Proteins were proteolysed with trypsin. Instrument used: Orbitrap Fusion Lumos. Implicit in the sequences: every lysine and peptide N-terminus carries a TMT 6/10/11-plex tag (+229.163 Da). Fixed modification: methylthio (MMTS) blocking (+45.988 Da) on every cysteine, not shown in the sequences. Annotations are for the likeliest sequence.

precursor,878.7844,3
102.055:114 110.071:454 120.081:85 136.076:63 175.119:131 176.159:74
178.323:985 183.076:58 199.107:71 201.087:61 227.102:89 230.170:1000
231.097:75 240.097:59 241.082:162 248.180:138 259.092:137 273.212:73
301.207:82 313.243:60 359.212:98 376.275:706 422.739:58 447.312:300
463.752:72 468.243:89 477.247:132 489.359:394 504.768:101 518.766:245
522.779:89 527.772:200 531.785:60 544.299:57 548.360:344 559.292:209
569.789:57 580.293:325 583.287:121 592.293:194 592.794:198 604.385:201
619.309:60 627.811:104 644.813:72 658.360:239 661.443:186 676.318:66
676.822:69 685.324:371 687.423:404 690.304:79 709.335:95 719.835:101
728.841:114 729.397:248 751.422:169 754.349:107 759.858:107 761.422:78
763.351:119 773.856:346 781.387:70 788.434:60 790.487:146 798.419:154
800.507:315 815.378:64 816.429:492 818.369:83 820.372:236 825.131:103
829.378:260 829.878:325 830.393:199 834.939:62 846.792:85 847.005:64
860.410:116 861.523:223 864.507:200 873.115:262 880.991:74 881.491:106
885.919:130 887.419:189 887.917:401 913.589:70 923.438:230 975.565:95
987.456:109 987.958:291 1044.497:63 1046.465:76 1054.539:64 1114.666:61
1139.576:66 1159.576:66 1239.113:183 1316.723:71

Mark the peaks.
102.055 → imm. E
110.071 → imm. H
230.170 → intact tag
273.212 → a1
301.207 → b1
376.275 → y1
468.243 → b7-H2O(2+)
477.247 → b7(2+)
489.359 → y2
518.766 → b8-H2O(2+)
527.772 → b8(2+)
559.292 → b3
583.287 → b9-H2O(2+)
592.293 → b9(2+)
592.794 → b9(2+) M+1
604.385 → y3
627.811 → b10(2+)
658.360 → b4
676.318 → b11-H2O(2+)
676.822 → b11-H2O(2+) M+1
685.324 → b11(2+)
687.423 → y4-CH4SO
719.835 → b12-H2O(2+)
728.841 → b12(2+)
729.397 → b5
751.422 → y4
763.351 → b13-H2O(2+)
788.434 → a6
798.419 → b6-H2O
800.507 → y5-CH4SO
816.429 → b6
820.372 → b14-H2O(2+)
829.378 → b14(2+)
829.878 → b14(2+) M+1
864.507 → y5
885.919 → b15(2+)
913.589 → y6-CH4SO
1054.539 → b8
1114.666 → y8-CH4SO
1316.723 → y10-CH4SO

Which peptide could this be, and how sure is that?
- AEEVASHTEADSSNIIM[Oxidation]DLK (confidence 99%)

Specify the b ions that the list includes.
b1, b3, b4, b5, b6, b7, b8, b9, b10, b11, b12, b14 and b15.

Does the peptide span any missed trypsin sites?
The peptide contains none.

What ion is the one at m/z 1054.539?
Assignment for m/z 1054.539: b8, i.e. the first 8 residues (AEEVASHT), charge 1+.